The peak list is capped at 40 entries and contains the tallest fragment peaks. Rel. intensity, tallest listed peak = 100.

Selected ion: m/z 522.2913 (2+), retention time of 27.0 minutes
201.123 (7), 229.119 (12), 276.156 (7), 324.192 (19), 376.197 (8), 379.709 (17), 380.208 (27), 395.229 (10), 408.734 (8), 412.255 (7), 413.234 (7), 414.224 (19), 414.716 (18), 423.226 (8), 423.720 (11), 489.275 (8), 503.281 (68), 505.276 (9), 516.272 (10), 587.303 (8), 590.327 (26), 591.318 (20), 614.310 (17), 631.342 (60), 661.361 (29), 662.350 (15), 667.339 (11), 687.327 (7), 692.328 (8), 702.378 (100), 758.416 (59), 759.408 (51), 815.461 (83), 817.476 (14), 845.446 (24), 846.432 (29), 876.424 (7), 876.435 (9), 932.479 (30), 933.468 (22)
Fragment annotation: 201.123 -> a2+ | 229.119 -> b2+ | 276.156 -> y2+ | 324.192 -> b3-H2O+ | 395.229 -> b4-H2O+ | 412.255 -> int. VLAQ | 413.234 -> b4+ | 503.281 -> y5+ | 614.310 -> y6-NH3+ | 631.342 -> y6+ | 702.378 -> y7+ | 815.461 -> y8+
Peptide call: EVLAQGGIEK
Confidence: 99%
Next best: none
Modified residues: none; Chemical formula: C45H78N12O16; Calculated monoisotopic mass: 1042.5659 Da; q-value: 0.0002; From protein: Acetate kinase (ackA, A0A5C6L1Q2); Location: 24-33

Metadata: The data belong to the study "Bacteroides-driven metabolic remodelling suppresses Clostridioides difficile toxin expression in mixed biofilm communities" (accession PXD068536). Derived from Phocaeicola dorei CL02T00C15. The proteins had been digested by trypsin. Acquisition instrument: timsTOF Pro.